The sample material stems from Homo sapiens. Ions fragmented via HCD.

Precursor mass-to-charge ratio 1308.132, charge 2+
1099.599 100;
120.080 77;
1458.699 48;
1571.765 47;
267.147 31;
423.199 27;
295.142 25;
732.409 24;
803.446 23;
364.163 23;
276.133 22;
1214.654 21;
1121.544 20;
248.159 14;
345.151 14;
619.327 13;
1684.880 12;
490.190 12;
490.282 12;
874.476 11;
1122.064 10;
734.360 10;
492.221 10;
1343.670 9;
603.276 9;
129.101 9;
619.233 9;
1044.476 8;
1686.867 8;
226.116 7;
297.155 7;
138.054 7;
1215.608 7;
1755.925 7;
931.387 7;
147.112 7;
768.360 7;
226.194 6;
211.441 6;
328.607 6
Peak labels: y1 (147.112) | y2 (248.159) | y4 (490.282) | y5 (619.327) | y6 (732.409) | y7 (803.446) | y8 (874.476) | y10 (1099.599) | y12 (1343.670) | y13 (1458.699) | y14 (1571.765) | y15 (1684.880) | y16 (1755.925) | b2 (295.142) | b3 (423.199) | y1-H2O (129.101) | b4-H2O (492.221) | a2 (267.147) | internal PQ (226.116) | internal FQ (276.133) | internal PQA (297.155) | immonium F (120.080)
Best hit: FFQSFSDALIDEDPQAALEELTK with an M+1 precursor (prob. 90%)
PTMs: none | Theoretical neutral mass: 2613.2486 Da | Cleavages seen: 15 of 22 | Protein: Protein SGT1 homolog (SUGT1, Q9Y2Z0) | Location: 14-36 | Order not fixed by the main ion series: S4-D7, E12-D13, P14-Q15, E20-L21